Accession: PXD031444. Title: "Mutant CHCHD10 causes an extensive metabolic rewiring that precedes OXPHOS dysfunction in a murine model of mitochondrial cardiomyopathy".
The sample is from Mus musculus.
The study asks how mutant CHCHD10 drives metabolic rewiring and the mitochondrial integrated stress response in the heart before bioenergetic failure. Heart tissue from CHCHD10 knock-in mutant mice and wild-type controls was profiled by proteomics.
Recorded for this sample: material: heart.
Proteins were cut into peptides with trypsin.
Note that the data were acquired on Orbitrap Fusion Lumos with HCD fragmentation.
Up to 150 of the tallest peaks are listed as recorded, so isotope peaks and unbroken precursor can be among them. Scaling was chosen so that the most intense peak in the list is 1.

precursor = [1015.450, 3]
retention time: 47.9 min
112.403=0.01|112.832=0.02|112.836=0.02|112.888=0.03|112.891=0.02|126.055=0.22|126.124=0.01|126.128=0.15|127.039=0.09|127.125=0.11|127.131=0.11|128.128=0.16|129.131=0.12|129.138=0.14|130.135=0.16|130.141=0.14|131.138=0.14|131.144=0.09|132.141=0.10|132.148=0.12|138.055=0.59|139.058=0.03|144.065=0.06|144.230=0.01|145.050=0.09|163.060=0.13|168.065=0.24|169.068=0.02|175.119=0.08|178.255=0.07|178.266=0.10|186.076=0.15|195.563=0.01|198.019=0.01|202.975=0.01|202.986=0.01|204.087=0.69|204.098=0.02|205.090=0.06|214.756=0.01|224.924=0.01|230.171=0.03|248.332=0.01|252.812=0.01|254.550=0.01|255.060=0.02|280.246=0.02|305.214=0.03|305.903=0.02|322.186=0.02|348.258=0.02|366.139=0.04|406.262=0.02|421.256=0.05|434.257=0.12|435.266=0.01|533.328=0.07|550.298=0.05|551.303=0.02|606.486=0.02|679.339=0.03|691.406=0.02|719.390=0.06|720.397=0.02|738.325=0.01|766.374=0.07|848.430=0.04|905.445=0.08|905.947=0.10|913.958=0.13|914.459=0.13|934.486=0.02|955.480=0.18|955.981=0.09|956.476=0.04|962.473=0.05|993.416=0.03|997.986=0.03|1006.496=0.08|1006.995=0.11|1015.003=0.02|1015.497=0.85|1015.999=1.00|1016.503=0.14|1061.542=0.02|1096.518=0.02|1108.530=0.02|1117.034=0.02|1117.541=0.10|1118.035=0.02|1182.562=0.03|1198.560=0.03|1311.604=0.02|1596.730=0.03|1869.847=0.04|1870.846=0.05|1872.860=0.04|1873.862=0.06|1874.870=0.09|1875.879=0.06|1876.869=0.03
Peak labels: 126.124 is reporter; 126.128 is reporter; 127.125 is reporter; 127.131 is reporter; 128.128 is reporter; 129.131 is reporter; 129.138 is reporter; 130.135 is reporter; 130.141 is reporter; 131.138 is reporter; 131.144 is reporter; 132.141 is reporter; 132.148 is reporter; 138.055 is ox HexNAc fragment; 139.058 is ox HexNAc fragment isotope; 144.065 is ox HexNAc fragment; 168.065 is ox HexNAc-2H2O; 169.068 is ox HexNAc-2H2O isotope; 175.119 is y1; 186.076 is ox HexNAc-H2O; 204.087 is ox HexNAc; 205.090 is ox HexNAc isotope; 305.214 is tag ion; 322.186 is y2; 366.139 is ox HexHexNAc; 406.262 is a1; 421.256 is y3; 434.257 is b1; 533.328 is b2; 550.298 is y4; 551.303 is y4 isotope; 679.339 is y5; 719.390 is b4; 720.397 is b4 isotope; 766.374 is y6; 848.430 is b5; 913.958 is Y0^2+; 914.459 is Y0^2+ isotope; 934.486 is a6; 962.473 is b6; 1061.542 is b7; 1108.530 is y9; 1117.034 is Y2^2+; 1117.541 is Y2^2+ isotope; 1118.035 is Y2^2+ 2nd isotope
First choice: (+304.21)-EVGEEN(+1216.42)VSEEVFR via the M+1 peak
Match confidence: 90%
Modifications: a TMTpro tag on the N-terminus and an N-glycan of composition HexNAc2Hex5 on N6
Intensity explained: 51%
Bonds covered: 11 of 12
From protein: Histidine-rich calcium-binding protein (Hrc, Q9WVE4)
Residues: 97-109
Species: Mus musculus
Observed mass: 3043.328 Da (M+1 peak)
Order not shown by the fragments: G3-E4